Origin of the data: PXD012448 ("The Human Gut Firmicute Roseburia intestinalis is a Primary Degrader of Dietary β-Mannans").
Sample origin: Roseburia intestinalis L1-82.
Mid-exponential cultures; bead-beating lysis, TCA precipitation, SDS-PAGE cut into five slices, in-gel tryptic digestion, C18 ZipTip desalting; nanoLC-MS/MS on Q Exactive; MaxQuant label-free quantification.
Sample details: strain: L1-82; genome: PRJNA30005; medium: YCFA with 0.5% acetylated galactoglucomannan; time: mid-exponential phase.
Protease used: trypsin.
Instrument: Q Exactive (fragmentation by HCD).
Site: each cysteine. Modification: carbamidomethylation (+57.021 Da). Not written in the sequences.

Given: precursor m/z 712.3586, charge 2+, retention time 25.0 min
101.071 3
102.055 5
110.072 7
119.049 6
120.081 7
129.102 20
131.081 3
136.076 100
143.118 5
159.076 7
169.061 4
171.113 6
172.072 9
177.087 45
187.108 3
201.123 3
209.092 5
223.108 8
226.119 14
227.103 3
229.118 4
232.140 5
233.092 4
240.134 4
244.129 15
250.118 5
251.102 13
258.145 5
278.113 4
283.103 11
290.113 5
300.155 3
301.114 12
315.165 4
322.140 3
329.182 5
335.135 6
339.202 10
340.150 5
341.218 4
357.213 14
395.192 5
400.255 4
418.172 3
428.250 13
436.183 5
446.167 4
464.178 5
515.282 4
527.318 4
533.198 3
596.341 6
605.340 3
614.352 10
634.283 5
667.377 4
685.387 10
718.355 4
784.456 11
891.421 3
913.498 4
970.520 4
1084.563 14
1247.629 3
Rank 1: DKIASVAVEGNYSA [0.99]
Elemental formula: C61H98N16O23 | Precursor mass error: +2.5 ppm | Matched intensity: 81% | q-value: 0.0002 | Protein match: Membrane-associated protease 1 (RIL182_02785, C7GEE9) | Species: Roseburia intestinalis | Observed mass: 1422.703 Da | Residues whose order the peaks leave open: D1-K2, S13-A14
Annotated peaks:
101.071 3 ?
102.055 5 E immonium
110.072 7 ?
119.049 6 ?
120.081 7 ?
129.102 20 ?
131.081 3 ?
136.076 100 Y immonium
143.118 5 VA-CO internal
159.076 7 y2-H2O
169.061 4 ?
171.113 6 VA internal
172.072 9 GN internal
177.087 45 y2
187.108 3 SV internal
201.123 3 VE-CO internal
209.092 5 ?
223.108 8 YS-CO internal
226.119 14 b2-H2O
227.103 3 b2-NH3
229.118 4 VE internal
232.140 5 ?
233.092 4 YS-H2O internal
240.134 4 ASV-H2O internal
244.129 15 b2
250.118 5 NY-CO internal
251.102 13 YS internal
258.145 5 ASV internal
278.113 4 NY internal
283.103 11 EGN-H2O internal
290.113 5 ?
300.155 3 AVE internal
301.114 12 EGN internal
315.165 4 ?
322.140 3 y3-H2O
329.182 5 ASVA internal
335.135 6 GNY internal
339.202 10 b3-H2O
340.150 5 y3
341.218 4 ?
357.213 14 b3
395.192 5 ?
400.255 4 a4
418.172 3 ?
428.250 13 b4
436.183 5 y4-H2O
446.167 4 ?
464.178 5 EGNY internal
515.282 4 b5
527.318 4 ?
533.198 3 ?
596.341 6 b6-H2O
605.340 3 ?
614.352 10 b6
634.283 5 ?
667.377 4 b7-H2O
685.387 10 b7
718.355 4 ?
784.456 11 b8
891.421 3 y9-H2O
913.498 4 b9
970.520 4 b10
1084.563 14 b11
1247.629 3 b12